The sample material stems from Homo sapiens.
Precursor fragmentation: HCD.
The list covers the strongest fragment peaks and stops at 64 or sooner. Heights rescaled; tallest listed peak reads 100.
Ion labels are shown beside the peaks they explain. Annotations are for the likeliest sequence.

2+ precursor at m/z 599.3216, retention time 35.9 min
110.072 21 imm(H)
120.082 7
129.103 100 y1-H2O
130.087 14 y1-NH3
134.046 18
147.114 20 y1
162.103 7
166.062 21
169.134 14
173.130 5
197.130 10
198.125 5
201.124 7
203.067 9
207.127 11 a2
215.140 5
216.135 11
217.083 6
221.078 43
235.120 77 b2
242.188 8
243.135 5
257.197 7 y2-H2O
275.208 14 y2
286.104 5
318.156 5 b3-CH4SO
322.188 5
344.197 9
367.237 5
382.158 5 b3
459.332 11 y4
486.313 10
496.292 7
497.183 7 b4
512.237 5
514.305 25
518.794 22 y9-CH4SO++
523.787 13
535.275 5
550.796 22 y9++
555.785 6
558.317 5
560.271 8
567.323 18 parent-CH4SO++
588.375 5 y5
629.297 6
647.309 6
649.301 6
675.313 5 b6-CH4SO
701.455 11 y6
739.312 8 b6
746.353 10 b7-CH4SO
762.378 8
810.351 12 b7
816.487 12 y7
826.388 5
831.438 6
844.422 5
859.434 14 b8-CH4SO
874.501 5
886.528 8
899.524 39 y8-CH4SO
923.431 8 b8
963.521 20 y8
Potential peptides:
* PHM[+15.9949]DIEALKK, 0.99
Chemical formula: C52H88N14O16S | Bonds covered: 9 of 9 | Protein's organism: Homo sapiens | Neutral mass: 1196.629 Da